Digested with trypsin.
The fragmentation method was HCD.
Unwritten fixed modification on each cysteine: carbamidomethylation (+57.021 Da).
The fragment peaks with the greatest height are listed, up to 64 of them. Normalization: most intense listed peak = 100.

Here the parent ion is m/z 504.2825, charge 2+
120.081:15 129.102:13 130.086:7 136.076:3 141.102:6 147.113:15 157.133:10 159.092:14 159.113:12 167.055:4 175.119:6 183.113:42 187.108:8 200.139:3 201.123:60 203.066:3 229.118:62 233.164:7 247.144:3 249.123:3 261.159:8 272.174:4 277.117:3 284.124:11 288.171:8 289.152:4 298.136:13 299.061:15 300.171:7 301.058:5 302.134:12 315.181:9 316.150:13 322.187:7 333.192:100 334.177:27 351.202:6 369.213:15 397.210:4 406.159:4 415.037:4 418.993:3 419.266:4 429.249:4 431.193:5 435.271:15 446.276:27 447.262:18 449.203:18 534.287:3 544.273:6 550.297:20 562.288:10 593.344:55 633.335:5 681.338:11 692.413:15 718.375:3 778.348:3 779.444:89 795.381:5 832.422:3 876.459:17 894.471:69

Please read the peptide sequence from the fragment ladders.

For the precursor at m/z 504.2825 in charge state 2+, the neutral mass is 1006.550 Da.

The y series is read from the C-terminus and starts from water plus a proton (19.018):
y1 147.113: +128.095 = K
y2 333.192: +186.079 = W
y3 446.276: +113.084 = L/I
y4 593.344: +147.068 = F
y5 692.413: +99.069 = V
y6 779.444: +87.031 = S
y7 894.471: +115.027 = D
From the last y ion to the intact peptide (MH+): 113.09 = L/I

b series, N-terminal end first, starting from the mass of a proton (1.007):
b2 229.118: +228.111 = tentatively D + L/I, or E + V, or M + P, order unknown
b3 316.150: +87.032 = S
b5 562.288: +246.138 = tentatively F + V, order unknown
Taking water and the last b ion from MH+ leaves 427.26 = residues not identified by this step

LDSVFIWK, calculated mass 1006.549 Da, is the peptide that was matched. The ladders do not distinguish L from I.

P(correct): 0.99
Annotation: 333.192 y2 | 779.444 y6 | 894.471 y7 | 229.118 b2 | 201.123 a2 | 593.344 y4 | 446.276 y3 | 334.177 internal-SVF | 447.262 internal-SVFI | 449.203 internal-DSVF | 876.459 y7-H2O | 120.081 imm F | 692.413 y5 | 147.113 y1 | 159.092 imm W | 129.102 y1-H2O | 316.150 b3 | 298.136 b3-H2O | 302.134 internal-DSV | 159.113 internal-SV-CO | 284.124 internal-DSV-H2O | 562.288 b5 | 315.181 y2-H2O | 187.108 internal-SV | 261.159 internal-FI | 233.164 internal-FI-CO | 130.086 y1-NH3 | 300.171 internal-IW | 544.273 b5-H2O | 272.174 internal-IW-CO | 397.210 b4-H2O | 429.249 y3-NH3 | 247.144 internal-VF | 203.066 internal-DS